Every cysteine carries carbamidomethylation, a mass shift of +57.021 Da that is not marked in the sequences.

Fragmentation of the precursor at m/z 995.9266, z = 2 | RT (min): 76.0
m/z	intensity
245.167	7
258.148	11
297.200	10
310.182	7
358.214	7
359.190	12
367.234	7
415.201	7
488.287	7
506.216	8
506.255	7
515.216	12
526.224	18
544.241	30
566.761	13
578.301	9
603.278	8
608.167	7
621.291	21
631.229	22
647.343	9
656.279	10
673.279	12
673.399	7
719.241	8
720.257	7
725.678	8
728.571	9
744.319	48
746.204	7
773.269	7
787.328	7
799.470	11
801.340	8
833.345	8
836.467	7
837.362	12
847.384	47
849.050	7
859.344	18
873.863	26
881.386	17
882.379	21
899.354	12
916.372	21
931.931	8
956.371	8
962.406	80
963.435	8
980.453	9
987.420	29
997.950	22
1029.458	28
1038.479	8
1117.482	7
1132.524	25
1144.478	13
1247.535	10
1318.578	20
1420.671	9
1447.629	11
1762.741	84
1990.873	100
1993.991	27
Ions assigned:
  1762.74 y15
  962.41 y8
  744.32 b6
  847.38 y7
  544.24 b4
  987.42 precursor-NH3 2+
  1029.46 b9
  1132.52 y10
  621.29 y5
  916.37 b8
  1318.58 y12
  526.22 b4-H2O
  859.34 b7
  1144.48 b10
  566.76 y10 2+
  673.28 b5
  359.19 y3
  1447.63 y13
  1247.54 y11
  603.28 y5-H2O
  415.20 b3
  506.26 y4
Candidates, best first: {"EVWEEADGLDPEDFDPK": 0.99}
Monoisotopic mass: 1989.8480 Da; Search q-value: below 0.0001; Precursor neutral mass: 1989.839 Da; Order taken from the database: E1-V2, P11-E12, D15-K17

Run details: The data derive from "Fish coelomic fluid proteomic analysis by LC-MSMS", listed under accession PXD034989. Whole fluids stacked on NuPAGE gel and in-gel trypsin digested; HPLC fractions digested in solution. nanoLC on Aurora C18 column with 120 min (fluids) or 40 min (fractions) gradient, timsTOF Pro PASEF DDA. Enzymatic digestion was performed using trypsin. The instrument used was timsTOF Pro.